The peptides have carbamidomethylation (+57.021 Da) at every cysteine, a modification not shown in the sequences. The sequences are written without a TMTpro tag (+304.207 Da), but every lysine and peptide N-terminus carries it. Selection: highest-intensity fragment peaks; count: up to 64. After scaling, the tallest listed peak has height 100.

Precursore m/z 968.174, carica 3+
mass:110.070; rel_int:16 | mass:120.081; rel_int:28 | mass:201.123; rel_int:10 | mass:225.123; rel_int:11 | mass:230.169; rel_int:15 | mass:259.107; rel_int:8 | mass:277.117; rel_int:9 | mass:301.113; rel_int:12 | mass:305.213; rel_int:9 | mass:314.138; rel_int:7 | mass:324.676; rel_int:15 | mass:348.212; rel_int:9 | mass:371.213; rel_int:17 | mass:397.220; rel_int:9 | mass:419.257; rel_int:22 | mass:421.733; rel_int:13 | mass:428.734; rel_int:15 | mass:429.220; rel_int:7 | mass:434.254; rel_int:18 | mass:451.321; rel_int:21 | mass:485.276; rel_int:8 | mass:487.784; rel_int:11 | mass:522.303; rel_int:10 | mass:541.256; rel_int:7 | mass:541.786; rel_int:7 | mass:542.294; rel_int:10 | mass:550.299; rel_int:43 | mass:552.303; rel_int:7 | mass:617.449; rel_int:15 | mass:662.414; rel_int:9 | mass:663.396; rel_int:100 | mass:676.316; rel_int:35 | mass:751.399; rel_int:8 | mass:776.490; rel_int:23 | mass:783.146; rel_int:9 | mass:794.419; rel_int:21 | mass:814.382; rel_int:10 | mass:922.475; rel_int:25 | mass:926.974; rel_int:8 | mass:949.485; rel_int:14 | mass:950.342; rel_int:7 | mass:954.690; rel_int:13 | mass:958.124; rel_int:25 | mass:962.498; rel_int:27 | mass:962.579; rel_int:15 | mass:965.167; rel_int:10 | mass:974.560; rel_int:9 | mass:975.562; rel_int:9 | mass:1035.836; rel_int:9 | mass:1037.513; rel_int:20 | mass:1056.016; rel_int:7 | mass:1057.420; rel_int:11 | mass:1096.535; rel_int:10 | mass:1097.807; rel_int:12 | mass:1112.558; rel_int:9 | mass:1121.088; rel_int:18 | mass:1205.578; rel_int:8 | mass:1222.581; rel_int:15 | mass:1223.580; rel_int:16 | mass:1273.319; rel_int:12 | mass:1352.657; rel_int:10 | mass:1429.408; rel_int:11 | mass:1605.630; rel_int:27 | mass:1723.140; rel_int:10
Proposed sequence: NMPFQDGQEFELSISVLPDK
Posterior probability: 99%
Calculated monoisotopic mass: 2901.5079 Da
Matched intensity: 43%
Cleavages seen: 10 of 19
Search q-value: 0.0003
Taxon: Homo sapiens
Precursor neutral mass: 2901.500 Da
Residues the ladder does not order: P3-F4, G7-Q8, E9-I14, S15-V16, P18-D19
Peak identities:
- y3, 663.396
- b2, 550.299
- Imm-F, 120.081
- parent-NH3^3, 962.498
- b5, 922.475
- y4, 776.490
- b1, 419.257
- b4, 794.419
- y1, 451.321
- b6, 1037.513
- b8 iso1, 1223.580
- y6, 962.579
- b8, 1222.581
- int(QDG), 301.113
- a2, 522.303
- intact tag, 305.213
- b8-NH3, 1205.578

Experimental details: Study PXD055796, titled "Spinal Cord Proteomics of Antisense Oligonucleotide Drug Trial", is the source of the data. Sample from Homo sapiens. Sample conditions: run type: fraction series; material: spinal cord tissue; extract: high-pH reversed-phase peptide fraction; fraction: 87. The protein sample was treated with trypsin for digestion. Acquisition details: instrument Orbitrap Astral, fragmentation HCD.